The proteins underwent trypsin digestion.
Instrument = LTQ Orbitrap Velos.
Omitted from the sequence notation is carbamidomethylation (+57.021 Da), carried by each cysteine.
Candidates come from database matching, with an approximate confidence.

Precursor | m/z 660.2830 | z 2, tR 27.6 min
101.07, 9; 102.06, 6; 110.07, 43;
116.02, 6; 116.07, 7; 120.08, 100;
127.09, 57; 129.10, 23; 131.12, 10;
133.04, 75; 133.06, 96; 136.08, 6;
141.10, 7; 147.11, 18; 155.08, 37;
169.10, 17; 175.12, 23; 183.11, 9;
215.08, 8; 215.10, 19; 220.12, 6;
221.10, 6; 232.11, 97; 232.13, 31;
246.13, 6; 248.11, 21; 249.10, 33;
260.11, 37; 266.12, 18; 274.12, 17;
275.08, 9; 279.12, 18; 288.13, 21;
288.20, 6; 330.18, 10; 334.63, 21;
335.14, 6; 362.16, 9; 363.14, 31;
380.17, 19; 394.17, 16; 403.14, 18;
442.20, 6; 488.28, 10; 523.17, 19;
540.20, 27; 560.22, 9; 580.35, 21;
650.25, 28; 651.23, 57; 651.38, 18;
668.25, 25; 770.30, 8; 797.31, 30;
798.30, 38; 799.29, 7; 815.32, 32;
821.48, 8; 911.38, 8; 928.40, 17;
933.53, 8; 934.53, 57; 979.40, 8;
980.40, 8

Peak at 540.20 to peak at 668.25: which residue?
Gap 128.05: glutamine (Q), residue mass 128.06.

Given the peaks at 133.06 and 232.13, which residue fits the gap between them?
They sit 99.07 apart, and that matches valine (V) (residue mass 99.07).

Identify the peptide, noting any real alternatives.
QHNCQFLCVN
Est. probability: 0.99

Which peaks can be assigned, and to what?
a1+ 101.07 | imm(H) 110.07 | imm(F) 120.08 | imm(C(cam)) 133.04 | y1+ 133.06 | y2-NH3+ 215.10 | int. CV-CO 232.11 | y2+ 232.13 | int. LC-CO 246.13 | b2-H2O+ 248.11 | b2-NH3+ 249.10 | int. CV 260.11 | b2+ 266.12 | int. LC 274.12 | int. NC 275.08 | b5++ 334.63 | b3-H2O+ 362.16 | b3-NH3+ 363.14 | b3+ 380.17 | int. NCQ 403.14 | b4-NH3+ 523.17 | b4+ 540.20 | b5-H2O+ 650.25 | b5-NH3+ 651.23 | b5+ 668.25 | b6-H2O+ 797.31 | b6-NH3+ 798.30 | b6+ 815.32 | b7-NH3+ 911.38 | b7+ 928.40

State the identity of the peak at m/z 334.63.
For m/z 334.63, the assignment is b5++: the first 5 residues (QHNCQ), charge 2+.

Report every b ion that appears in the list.
b2, b3, b4, b5, b6 and b7.

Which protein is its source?
Fibrillin-1 (FBN1, P35555), residues 2493 to 2502 (not unique: other genes encoding it, 2).

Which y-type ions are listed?
y1 and y2.